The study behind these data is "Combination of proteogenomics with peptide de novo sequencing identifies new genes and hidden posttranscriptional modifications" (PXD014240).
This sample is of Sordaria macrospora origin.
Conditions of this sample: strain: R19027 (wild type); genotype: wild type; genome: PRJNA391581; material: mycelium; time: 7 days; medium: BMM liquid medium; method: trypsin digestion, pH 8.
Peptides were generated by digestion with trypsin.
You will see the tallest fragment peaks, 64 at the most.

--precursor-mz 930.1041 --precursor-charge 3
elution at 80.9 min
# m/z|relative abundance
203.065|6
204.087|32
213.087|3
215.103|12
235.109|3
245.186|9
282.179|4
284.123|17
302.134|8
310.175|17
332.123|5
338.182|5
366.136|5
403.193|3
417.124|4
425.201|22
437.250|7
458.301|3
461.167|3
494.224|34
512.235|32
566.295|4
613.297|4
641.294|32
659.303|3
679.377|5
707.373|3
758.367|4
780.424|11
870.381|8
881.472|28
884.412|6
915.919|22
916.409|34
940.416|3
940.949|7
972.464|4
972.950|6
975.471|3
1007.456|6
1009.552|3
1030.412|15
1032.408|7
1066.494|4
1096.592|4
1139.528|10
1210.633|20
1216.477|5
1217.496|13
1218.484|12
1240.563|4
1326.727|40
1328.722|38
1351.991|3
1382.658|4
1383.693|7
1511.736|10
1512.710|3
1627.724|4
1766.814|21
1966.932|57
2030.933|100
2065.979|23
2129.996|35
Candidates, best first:
1. [Gln->pyro-Glu]-QVVDSFVSLGM[Oxidation]DEGDNSKTTLEVYR, 99%
Chemical formula: C119H186N30O45S
Matched intensity: 62%
Backbone bonds with an ion: 16 of 24
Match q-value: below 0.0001
Protein match: Cullin-1 (SMACR_07196, A0A8S8ZRM1)
Protein positions: 206-230
Precursor neutral mass: 2787.290 Da
Stretches of unproven order: Q1-V3, G10-D12, E13-D15, S17-K18, Y24-R25
Annotation:
203.065: int(DS)
215.103: int(VD)
235.109: int(SF)
282.179: a3
284.123: int(VDS-H2O)
302.134: int(VDS)
310.175: b3
338.182: y2
417.124: int(DEGD)
425.201: b4
437.250: y3
494.224: b5-H2O
512.235: b5
566.295: y4
641.294: b6-H2O
659.303: b6
679.377: y5
758.367: b7
780.424: y6
881.472: y7
915.919: y16(2+)
972.464: y17(2+)
1007.456: y18-NH3(2+)
1096.592: y9
1210.633: y10
1511.736: y13
1766.814: y16-CH4SO
1966.932: y18-CH4SO
2030.933: y18
2129.996: y19